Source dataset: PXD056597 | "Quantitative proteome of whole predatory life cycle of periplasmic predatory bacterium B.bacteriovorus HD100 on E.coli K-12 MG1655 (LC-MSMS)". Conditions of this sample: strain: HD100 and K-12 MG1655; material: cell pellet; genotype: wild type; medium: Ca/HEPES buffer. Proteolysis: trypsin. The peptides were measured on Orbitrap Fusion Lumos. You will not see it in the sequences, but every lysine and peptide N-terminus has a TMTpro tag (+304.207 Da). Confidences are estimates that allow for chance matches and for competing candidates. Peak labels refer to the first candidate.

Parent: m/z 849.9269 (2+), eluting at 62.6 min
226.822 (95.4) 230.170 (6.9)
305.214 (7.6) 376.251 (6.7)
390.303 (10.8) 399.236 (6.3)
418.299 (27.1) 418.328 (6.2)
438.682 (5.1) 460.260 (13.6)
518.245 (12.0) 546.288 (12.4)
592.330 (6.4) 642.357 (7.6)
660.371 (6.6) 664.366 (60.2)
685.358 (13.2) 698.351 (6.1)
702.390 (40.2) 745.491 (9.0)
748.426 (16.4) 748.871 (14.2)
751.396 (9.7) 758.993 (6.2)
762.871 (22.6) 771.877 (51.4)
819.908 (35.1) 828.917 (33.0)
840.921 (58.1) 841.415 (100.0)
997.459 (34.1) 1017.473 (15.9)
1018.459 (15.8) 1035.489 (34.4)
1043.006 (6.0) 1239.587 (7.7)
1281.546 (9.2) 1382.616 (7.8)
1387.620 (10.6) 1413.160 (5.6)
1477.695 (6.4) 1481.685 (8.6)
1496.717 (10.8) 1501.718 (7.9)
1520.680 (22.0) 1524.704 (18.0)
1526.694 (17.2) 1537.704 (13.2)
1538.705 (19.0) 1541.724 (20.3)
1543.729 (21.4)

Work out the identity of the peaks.
460.260 -> y3 | 702.390 -> y5 | 1035.489 -> y8 | 518.245 -> y8^2 | 1281.546 -> y10 | 418.299 -> b1 | 664.366 -> b3 | 751.396 -> b4 | 997.459 -> b6 | 1239.587 -> b8 | 698.351 -> b9^2 | 762.871 -> b10^2 | 685.358 -> y5-NH3 | 1017.473 -> y8-H2O | 1018.459 -> y8-NH3 | 390.303 -> a1 | 840.921 -> precursor-H2O^2 | 841.415 -> precursor-NH3^2 | 399.236 -> LER internal | 305.214 -> tag ion

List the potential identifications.
LMDSMDLERER (prob. 99%)

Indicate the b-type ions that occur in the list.
b1, b3, b4, b6, b8, b9 and b10.

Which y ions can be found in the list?
y3, y5, y8 and y10.